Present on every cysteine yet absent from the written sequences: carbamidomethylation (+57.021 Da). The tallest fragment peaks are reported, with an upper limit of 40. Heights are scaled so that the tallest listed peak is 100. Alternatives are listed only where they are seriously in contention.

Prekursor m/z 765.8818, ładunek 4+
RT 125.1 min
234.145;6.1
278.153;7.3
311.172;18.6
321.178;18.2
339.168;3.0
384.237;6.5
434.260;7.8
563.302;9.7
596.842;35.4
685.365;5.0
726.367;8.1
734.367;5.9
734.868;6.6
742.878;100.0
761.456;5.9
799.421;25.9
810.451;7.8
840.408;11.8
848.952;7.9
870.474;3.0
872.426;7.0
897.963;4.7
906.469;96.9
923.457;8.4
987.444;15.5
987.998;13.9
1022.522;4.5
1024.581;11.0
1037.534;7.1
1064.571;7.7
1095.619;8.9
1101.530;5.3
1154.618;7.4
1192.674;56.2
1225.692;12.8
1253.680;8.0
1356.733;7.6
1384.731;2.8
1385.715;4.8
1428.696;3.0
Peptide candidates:
* NIRPEFDREIVDIVDYVM(+15.99)NYEISSK - 99%
Chemical formula: C135H210N34O45S
Calculated monoisotopic mass: 3059.4910 Da
Intensity explained: 62%
Bonds covered: 15 of 24
Order not fixed by the main ion series: N1-R3, P4-D7, R8-V11, S24-K25
Interpreted peaks:
234.145 y2
321.178 y3
434.260 y4
563.302 y5
726.367 y6
840.408 y7
987.444 y8
384.237 b3
872.426 b7
685.365 b11++
742.878 b12++
799.421 b13++
848.952 b14++
906.469 b15++
987.998 b16++
1037.534 b17++
1022.522 y9-CH4SO
734.367 b12-NH3++
897.963 b15-NH3++
734.868 b12-NH3++ 13C

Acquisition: Sample details: organism: Escherichia coli prey with Bdellovibrio bacteriovorus predator; strain: B. bacteriovorus HD100 Δbd0875 on E. coli S17-1; material: empty bdelloplasts enriched by Percoll gradient; genotype: predator deletion of bd0875 (MIDAS adhesin). The sample was digested using trypsin. Acquired on Q Exactive with HCD.